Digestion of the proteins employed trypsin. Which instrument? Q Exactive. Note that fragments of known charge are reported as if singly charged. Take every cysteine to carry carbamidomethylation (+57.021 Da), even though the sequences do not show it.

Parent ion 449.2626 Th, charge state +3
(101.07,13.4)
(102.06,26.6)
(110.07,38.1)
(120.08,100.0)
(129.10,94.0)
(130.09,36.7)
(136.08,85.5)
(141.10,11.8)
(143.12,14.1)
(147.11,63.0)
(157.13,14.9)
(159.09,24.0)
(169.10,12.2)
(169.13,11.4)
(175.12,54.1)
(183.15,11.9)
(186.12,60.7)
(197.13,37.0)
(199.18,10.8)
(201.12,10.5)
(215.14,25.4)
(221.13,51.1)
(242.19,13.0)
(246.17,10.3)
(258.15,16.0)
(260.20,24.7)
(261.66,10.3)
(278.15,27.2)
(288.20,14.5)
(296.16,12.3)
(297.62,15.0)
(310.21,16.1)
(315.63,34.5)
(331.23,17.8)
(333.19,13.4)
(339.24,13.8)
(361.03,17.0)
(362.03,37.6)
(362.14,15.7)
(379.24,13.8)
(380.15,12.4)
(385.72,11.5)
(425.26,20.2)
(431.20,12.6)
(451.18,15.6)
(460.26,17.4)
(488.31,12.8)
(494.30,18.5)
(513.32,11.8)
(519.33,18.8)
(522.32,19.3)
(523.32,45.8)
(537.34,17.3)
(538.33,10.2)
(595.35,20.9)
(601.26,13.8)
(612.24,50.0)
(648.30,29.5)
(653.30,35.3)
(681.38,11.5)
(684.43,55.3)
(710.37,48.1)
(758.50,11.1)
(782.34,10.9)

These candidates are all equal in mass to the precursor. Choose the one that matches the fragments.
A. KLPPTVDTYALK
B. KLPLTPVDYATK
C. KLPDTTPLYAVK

A, namely KLPPTVDTYALK. The number of matched b and y ions is 9 for A, 3 for B and 3 for C.

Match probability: 0.99
Peak identities: 129.10 -> y1-H2O; 130.09 -> y1-NH3; 136.08 -> immonium Y; 147.11 -> y1; 242.19 -> b2; 260.20 -> y2; 278.15 -> internal-PPT-H2O; 296.16 -> internal-PPT; 331.23 -> y3; 339.24 -> b3; 362.14 -> internal-DTY-H2O; 380.15 -> internal-DTY; 451.18 -> internal-DTYA; 494.30 -> y4; 519.33 -> b5-H2O; 537.34 -> b5; 595.35 -> y5; 710.37 -> y6